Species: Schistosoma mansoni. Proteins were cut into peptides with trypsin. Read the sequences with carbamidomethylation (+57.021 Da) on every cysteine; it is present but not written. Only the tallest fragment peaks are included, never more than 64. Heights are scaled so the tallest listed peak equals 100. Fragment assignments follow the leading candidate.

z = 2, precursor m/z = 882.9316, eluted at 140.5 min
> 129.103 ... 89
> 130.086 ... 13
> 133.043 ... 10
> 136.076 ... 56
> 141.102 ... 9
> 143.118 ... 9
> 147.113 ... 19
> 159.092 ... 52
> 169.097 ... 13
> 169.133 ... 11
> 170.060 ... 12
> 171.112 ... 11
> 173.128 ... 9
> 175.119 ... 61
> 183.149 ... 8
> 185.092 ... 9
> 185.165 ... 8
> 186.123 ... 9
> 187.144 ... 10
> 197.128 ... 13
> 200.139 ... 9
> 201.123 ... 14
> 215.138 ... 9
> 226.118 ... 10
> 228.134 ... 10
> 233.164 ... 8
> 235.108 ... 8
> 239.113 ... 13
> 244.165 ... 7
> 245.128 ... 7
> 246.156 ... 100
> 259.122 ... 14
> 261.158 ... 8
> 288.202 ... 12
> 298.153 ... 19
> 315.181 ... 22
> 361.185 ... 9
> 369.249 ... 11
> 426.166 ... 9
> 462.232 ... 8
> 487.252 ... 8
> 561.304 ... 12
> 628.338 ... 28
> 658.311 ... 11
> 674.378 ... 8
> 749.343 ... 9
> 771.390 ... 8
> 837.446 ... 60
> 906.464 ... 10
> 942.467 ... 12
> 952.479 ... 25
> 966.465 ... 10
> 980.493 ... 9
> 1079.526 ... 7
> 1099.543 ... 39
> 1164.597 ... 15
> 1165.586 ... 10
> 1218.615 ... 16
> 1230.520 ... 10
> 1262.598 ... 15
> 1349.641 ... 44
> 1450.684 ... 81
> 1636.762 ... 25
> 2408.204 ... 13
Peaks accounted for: y1 +R = 175.12; y2 +A = 246.16; y3 +D = 361.19; y4 +T = 462.23; y5 +V = 561.30; y6 +I = 674.38; y7 +Y = 837.45; y8 +D = 952.48; y9 +F = 1099.54; y10 +Y = 1262.60; y11 +S = 1349.64; y12 +T = 1450.68; y13 +W = 1636.76; b2 +KW = 315.18; b2-NH3 = 298.15; internal-VT-CO = 173.13; internal-VT = 201.12; internal-YFD = 426.17; imm(Y) = 136.08; imm(W) = 159.09
Best hit: KWTSYFDYIVTDAR (confident)
Modified residues: none
Calculated mass: 1763.8519 Da
Error: -1.8 ppm
Matched intensity: 55%
Cleavages seen: 13 of 13
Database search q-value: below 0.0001
Protein: Putative cytosolic purine 5-nucleotidase (A0A3Q0KP95)
Location: 265-278
Species: Schistosoma mansoni
Measured neutral mass: 1763.849 Da
Order not shown by the fragments: none